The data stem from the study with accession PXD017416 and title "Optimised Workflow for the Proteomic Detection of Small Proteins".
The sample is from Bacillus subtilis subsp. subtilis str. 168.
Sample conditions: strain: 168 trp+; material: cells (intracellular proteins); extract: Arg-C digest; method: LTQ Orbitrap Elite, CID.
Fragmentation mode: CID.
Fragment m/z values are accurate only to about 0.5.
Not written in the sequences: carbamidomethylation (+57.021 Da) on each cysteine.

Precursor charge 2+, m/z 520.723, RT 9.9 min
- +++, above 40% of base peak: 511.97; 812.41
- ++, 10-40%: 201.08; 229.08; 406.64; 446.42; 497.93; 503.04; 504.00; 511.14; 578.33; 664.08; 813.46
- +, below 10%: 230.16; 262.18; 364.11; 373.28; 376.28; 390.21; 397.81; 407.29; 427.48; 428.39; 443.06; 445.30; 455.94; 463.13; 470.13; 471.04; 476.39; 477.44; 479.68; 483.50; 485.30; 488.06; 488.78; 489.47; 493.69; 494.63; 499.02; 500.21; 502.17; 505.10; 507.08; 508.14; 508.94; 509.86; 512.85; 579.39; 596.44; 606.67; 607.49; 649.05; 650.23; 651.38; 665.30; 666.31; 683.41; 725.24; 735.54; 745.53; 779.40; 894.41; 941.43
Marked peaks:
ion	m/z
y2	262.18
y3	390.21
y5	578.33
y7	812.41
y7++	406.64
y8	941.43
b2	229.08
b4	463.13
b7	779.40
b8	894.41
y3-NH3	373.28
b4-H2O	445.30
b5-H2O	502.17
a2	201.08
parent-H2O++	511.97
y5 isotope	579.39
y7 isotope	813.46
Suggested sequence: VESM[+15.9949]GMQDK
Match confidence: confident, 99%
Modified residues: oxidation on M4
Molecular formula: C40H69N11O17S2
Bonds covered: 6 of 8
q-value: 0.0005
Protein's organism: Bacillus subtilis
Measured neutral mass: 1039.431 Da
Stretches of unproven order: S3-M4, G5-M6